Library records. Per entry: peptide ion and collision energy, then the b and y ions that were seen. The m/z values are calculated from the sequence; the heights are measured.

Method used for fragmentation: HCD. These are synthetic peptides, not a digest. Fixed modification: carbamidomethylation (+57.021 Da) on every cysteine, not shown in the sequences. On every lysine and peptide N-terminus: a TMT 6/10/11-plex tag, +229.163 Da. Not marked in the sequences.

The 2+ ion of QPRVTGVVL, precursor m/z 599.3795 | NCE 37
[1066.657,5] = b(8)
[967.589,20] = b(7)
[868.520,6] = b(6)
[840.530,34] = y(8)
[611.383,2] = b(3)
[533.832,88] = b(8) 2+
[484.298,100] = b(7) 2+
[455.282,1] = b(2)
[434.764,34] = b(6) 2+
[420.769,6] = y(8) 2+
[406.253,6] = b(5) 2+
[358.229,61] = b(1)
[355.729,5] = b(4) 2+
[330.239,28] = y(3)
[231.170,43] = y(2)
[132.102,18] = y(1)

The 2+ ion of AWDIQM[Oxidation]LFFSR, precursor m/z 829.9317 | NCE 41
[990.492,4] = b(6)
[843.456,32] = b(5)
[715.398,35] = b(4)
[669.372,12] = y(5)
[602.314,100] = b(3)
[556.288,8] = y(4)
[487.287,12] = b(2)
[409.219,8] = y(3)
[301.207,45] = b(1)
[262.151,7] = y(2)
[175.119,32] = y(1)

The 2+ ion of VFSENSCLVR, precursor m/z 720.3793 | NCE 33
[1265.640,14] = b(9)
[1166.571,20] = b(8)
[1111.520,68] = y(9)
[1053.487,30] = b(7)
[964.452,28] = y(8)
[893.457,17] = b(6)
[877.420,9] = y(7)
[806.425,18] = b(5)
[748.377,30] = y(6)
[692.382,31] = b(4)
[634.334,10] = y(5)
[563.339,16] = b(3)
[547.302,6] = y(4)
[476.307,34] = b(2)
[387.271,8] = y(3)
[329.239,100] = b(1)
[274.187,9] = y(2)
[175.119,97] = y(1)

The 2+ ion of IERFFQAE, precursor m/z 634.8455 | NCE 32
[1050.593,8] = b(6)
[926.437,22] = y(7)
[922.535,8] = b(5)
[797.394,15] = y(6)
[628.398,5] = b(3)
[561.319,83] = b(7) 2+
[525.800,100] = b(6) 2+
[472.297,21] = b(2)
[461.771,23] = b(5) 2+
[388.237,8] = b(4) 2+
[347.156,8] = y(3)
[343.254,22] = b(1)
[219.098,35] = y(2)
[148.060,25] = y(1)

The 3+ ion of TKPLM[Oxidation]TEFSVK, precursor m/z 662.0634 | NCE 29
[1296.707,5] = y(9)
[939.535,16] = y(6)
[898.613,3] = b(4)
[838.487,16] = y(5)
[827.486,8] = y(10) 2+
[804.957,10] = b(10) 2+
[755.423,15] = b(9) 2+
[711.907,37] = b(8) 2+
[709.445,58] = y(4)
[688.476,14] = b(2)
[648.857,12] = y(9) 2+
[638.373,100] = b(7) 2+
[573.852,21] = b(6) 2+
[562.376,58] = y(3)
[523.328,41] = b(5) 2+
[475.344,24] = y(2)
[449.810,25] = b(4) 2+
[376.276,53] = y(1)
[355.226,2] = y(4) 2+
[344.742,53] = b(2) 2+
[331.218,8] = b(1)

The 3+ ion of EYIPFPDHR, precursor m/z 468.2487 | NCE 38
[768.379,7] = y(6)
[671.326,4] = y(5)
[635.360,52] = b(3)
[524.258,32] = y(4)
[522.276,76] = b(2)
[427.205,4] = y(3)
[359.213,38] = b(1)
[312.178,100] = y(2)
[262.632,8] = y(4) 2+
[175.119,20] = y(1)

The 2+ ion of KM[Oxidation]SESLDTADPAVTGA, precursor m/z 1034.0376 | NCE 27
[1552.793,7] = b(10)
[1437.766,2] = b(9)
[1265.681,3] = b(7)
[1150.654,1] = b(6)
[989.514,4] = b(15) 2+
[961.003,14] = b(14) 2+
[950.538,1] = b(4)
[910.479,44] = b(13) 2+
[860.945,45] = b(12) 2+
[825.426,8] = b(11) 2+
[802.394,1] = y(9)
[776.900,100] = b(10) 2+
[719.387,6] = b(9) 2+
[683.868,2] = b(8) 2+
[630.309,2] = y(7)
[587.428,1] = b(1)
[515.282,22] = y(6)
[347.193,2] = y(4)
[248.124,3] = y(3)

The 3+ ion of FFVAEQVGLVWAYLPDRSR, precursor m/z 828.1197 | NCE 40
[1432.770,4] = y(12)
[1319.756,11] = b(10)
[1262.664,6] = y(10)
[1220.688,24] = b(9)
[1163.596,35] = y(9)
[1154.620,4] = b(18) 2+
[1107.604,76] = b(8)
[1053.560,12] = y(18) 2+
[1050.582,23] = b(7)
[980.026,5] = y(17) 2+
[977.516,13] = y(8)
[951.514,100] = b(6)
[930.492,6] = y(16) 2+
[906.479,10] = y(7)
[894.973,3] = y(15) 2+
[830.452,5] = y(14) 2+
[823.455,88] = b(5)
[743.416,6] = y(6)
[716.888,3] = y(12) 2+
[694.413,88] = b(4)
[688.378,3] = y(11) 2+
[631.836,9] = y(10) 2+
[630.332,17] = y(5)
[623.375,87] = b(3)
[582.301,18] = y(9) 2+
[524.307,59] = b(2)
[489.262,6] = y(8) 2+
[453.743,5] = y(7) 2+
[418.252,41] = y(3)
[377.239,37] = b(1)
[372.212,5] = y(6) 2+
[315.670,13] = y(5) 2+
[267.143,4] = y(4) 2+
[262.151,29] = y(2)
[209.630,44] = y(3) 2+
[175.119,31] = y(1)